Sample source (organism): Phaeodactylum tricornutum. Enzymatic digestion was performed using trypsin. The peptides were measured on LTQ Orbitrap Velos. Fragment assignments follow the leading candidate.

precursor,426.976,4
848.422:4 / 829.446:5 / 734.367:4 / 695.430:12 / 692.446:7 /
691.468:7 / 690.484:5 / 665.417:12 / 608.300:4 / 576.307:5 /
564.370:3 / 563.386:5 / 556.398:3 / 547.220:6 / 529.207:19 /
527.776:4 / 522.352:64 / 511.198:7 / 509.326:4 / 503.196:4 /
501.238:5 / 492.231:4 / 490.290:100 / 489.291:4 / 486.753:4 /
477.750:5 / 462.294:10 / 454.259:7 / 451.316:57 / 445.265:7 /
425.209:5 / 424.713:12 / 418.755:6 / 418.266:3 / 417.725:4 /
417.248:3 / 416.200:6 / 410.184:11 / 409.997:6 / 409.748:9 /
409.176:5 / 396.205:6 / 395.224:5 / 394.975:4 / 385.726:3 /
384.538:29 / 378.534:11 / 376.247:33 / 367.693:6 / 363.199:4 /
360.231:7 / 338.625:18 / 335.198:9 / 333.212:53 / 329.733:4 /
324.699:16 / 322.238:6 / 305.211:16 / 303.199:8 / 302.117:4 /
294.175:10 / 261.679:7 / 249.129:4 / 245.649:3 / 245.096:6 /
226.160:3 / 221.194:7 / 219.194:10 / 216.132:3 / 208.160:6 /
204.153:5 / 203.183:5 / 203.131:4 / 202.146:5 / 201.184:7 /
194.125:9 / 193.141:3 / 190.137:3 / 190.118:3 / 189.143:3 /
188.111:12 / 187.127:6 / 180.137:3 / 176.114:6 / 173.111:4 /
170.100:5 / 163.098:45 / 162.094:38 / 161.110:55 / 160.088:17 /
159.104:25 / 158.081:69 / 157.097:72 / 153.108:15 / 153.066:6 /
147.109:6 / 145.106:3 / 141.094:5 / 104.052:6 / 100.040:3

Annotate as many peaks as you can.
451.316 y1 | 226.160 y1²⁺ | 522.352 y2 | 261.679 y2²⁺ | 335.198 y3²⁺ | 385.726 y4²⁺ | 608.300 y9²⁺ | 376.247 b1 | 490.290 b2 | 734.367 b4 | 848.422 b6 | 303.199 y3-CH4SO²⁺ | 477.750 y7-NH3²⁺ | 462.294 a2 | 302.117 int. PM[Oxidation]G | 104.052 imm M | 305.211 cleaved tag

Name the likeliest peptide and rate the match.
[iTRAQ8plex]-ANPM[Oxidation]GGSTM[Oxidation]AK[iTRAQ8plex]
Confidence: 99%

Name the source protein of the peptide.
40S ribosomal protein S23 (PTTT1_LOCUS29225, A0A8J9S7H6), residues 38 to 48.

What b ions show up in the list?
b1, b2, b4 and b6.

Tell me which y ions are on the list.
y1, y2, y3, y4 and y9.

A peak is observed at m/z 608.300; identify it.
It is y9²⁺ at m/z 608.300: the last 9 residues (PMGGSTMAK), charge 2+.